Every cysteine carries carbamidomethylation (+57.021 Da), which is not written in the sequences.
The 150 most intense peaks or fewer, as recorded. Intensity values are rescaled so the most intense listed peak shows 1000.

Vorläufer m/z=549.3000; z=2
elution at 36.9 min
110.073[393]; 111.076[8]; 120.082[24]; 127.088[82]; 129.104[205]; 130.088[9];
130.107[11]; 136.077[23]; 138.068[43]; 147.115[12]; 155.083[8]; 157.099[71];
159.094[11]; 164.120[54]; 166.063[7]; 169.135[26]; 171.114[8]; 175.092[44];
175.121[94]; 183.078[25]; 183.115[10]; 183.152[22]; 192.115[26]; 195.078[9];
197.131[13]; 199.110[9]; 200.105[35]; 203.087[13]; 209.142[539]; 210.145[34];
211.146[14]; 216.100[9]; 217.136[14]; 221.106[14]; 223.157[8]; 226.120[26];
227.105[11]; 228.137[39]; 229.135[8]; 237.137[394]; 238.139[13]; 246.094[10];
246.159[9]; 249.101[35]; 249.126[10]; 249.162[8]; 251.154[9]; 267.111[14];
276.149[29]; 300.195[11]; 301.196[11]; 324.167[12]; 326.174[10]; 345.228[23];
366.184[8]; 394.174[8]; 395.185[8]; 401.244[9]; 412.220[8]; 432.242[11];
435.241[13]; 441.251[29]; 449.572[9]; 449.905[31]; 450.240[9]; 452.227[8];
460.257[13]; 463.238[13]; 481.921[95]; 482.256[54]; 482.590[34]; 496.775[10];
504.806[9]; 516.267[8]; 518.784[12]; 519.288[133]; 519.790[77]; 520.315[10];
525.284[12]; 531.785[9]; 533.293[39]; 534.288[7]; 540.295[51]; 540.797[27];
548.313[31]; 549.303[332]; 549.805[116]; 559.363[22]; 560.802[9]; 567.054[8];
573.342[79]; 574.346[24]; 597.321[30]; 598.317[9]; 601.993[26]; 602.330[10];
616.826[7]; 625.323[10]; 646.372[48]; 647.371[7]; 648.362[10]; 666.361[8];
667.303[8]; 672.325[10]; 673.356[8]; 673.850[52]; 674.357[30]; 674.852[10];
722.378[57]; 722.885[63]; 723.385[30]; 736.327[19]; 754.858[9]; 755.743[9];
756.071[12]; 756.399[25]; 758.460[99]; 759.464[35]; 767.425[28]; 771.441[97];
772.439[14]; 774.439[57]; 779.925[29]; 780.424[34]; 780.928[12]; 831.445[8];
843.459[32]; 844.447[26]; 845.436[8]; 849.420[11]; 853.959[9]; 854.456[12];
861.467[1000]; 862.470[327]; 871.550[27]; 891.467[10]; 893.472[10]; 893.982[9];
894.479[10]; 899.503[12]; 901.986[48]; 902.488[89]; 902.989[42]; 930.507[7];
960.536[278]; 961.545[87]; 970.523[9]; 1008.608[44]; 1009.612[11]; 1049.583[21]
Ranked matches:
1. HVSQLTWAR | 0.99
PTMs: none; Chemical formula: C49H76N16O13; Calculated mass: 1096.5778 Da; Precursor error: +7.0 ppm; Bond coverage: 8 of 8; Organism: Homo sapiens; Precursor neutral mass: 1096.585 Da; Residues whose order the peaks leave open: none
Annotation:
| m/z | ion |
|---|---|
| 110.073 | imm. H |
| 111.076 | imm. H 13C |
| 159.094 | imm. W |
| 175.121 | y1 |
| 209.142 | a2 |
| 210.145 | a2 13C |
| 216.100 | internal SQ |
| 229.135 | y2-NH3 |
| 237.137 | b2 |
| 238.139 | b2 13C |
| 246.159 | y2 |
| 324.167 | b3 |
| 432.242 | y3 |
| 452.227 | b4 |
| 516.267 | y4-NH3 |
| 533.293 | y4 |
| 540.295 | precursor-H2O 2+ |
| 540.797 | precursor-H2O 2+ 13C |
| 549.303 | precursor 2+ |
| 549.805 | precursor 2+ 13C |
| 646.372 | y5 |
| 647.371 | y5 13C |
| 648.362 | b6-H2O |
| 666.361 | b6 |
| 774.439 | y6 |
| 843.459 | y7-H2O |
| 844.447 | y7-NH3 |
| 861.467 | y7 |
| 862.470 | y7 13C |
| 960.536 | y8 |
| 961.545 | y8 13C |

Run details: Sample source (organism): Homo sapiens. Fragmentation used: HCD.